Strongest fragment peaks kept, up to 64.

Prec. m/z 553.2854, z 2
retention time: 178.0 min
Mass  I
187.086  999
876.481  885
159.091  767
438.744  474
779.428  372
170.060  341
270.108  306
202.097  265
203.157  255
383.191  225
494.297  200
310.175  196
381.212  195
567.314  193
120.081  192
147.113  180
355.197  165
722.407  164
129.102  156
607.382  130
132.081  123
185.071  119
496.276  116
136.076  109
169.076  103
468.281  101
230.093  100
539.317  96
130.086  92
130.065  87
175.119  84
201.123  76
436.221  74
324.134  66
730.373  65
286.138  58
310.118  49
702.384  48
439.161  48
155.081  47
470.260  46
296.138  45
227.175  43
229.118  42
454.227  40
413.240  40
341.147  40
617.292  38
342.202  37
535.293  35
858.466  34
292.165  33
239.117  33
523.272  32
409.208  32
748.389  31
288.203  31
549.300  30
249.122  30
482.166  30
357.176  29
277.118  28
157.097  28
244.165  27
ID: [Carbamyl]-WPGDILAYK
Posterior probability: 0.99
Modifications: carbamylation on the N-terminus
Formula: C53H76N12O14
Calculated monoisotopic mass: 1104.5604 Da
Mass error: -3.7 ppm
Share of listed intensity explained: 60%
Backbone bonds with an ion: 8 of 8
Source protein: ATP-binding cassette sub-family F member 2 (ABCF2, Q9UG63)
Precursor neutral mass: 1104.556 Da
Matched peaks: 147.113 [y1 +K], 310.175 [y2 +Y], 381.212 [y3 +A], 494.297 [y4 +L], 607.382 [y5 +I], 722.407 [y6 +D], 779.428 [y7 +G], 876.481 [y8 +P], 438.744 [y8^2], 230.093 [b1 +[Carbamyl]-W], 129.102 [y1-18], 130.086 [y1-17], 292.165 [y2-18], 858.466 [y8-18], 202.097 [a1], 155.081 [PG internal], 201.123 [DI-28 internal], 227.175 [IL internal], 229.118 [DI internal], 270.108 [PGD internal], 286.138 [GDI internal], 342.202 [DIL internal], 383.191 [PGDI internal], 413.240 [DILA internal], 496.276 [PGDIL internal], 567.314 [PGDILA internal], 136.076 [immonium Y], 159.091 [immonium W]

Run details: Derived from Homo sapiens. Sample details: run type: fraction series; strain: HEK293; material: cells; dose: 250 µg peptide; fraction: 01. The enzyme used for digestion was trypsin. The data were collected using HCD fragmentation.